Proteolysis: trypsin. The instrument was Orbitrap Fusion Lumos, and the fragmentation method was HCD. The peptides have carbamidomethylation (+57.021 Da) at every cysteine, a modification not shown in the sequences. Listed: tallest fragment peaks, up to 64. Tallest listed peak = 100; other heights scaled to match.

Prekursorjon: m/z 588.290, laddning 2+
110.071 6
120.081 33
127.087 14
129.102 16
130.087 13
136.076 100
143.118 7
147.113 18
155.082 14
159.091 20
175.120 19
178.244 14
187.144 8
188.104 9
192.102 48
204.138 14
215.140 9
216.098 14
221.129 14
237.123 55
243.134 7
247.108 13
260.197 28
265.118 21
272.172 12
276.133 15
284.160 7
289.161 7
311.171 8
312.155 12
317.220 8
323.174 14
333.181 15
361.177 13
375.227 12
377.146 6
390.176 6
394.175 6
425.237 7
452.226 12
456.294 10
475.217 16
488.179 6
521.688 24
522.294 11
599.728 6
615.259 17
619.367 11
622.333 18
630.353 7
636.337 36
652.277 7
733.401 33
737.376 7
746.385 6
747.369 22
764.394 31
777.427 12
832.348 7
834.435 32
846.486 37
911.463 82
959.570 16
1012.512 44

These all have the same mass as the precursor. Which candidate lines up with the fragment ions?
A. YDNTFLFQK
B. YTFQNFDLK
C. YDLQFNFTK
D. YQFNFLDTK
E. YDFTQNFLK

The peptide is YTFQNFDLK (B).

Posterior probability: 0.99
Fragment annotation:
- immonium Y, 136.076
- y(7), 911.463
- a(2), 237.123
- y(8), 1012.512
- y(5), 636.337
- immonium F, 120.081
- y(6), 764.394
- y(2), 260.197
- y(6)-NH3, 747.369
- b(2), 265.118
- y(1), 147.113
- y(1)-H2O, 129.102
- internal FQ, 276.133
- y(1)-NH3, 130.087
- b(2)-H2O, 247.108
- y(3), 375.227
- y(4), 522.294
- b(3)-H2O, 394.175
- internal NFD, 377.146
- y(6)-H2O, 746.385
- internal FQN, 390.176
Likely also present: NTLLNYALPR, 2+, precursor 587.84. Ions: y(1) 175.120, b(2) 216.098, y(2) 272.172, y(4) 456.294, y(6) 733.401, y(7) 846.486, y(8) 959.570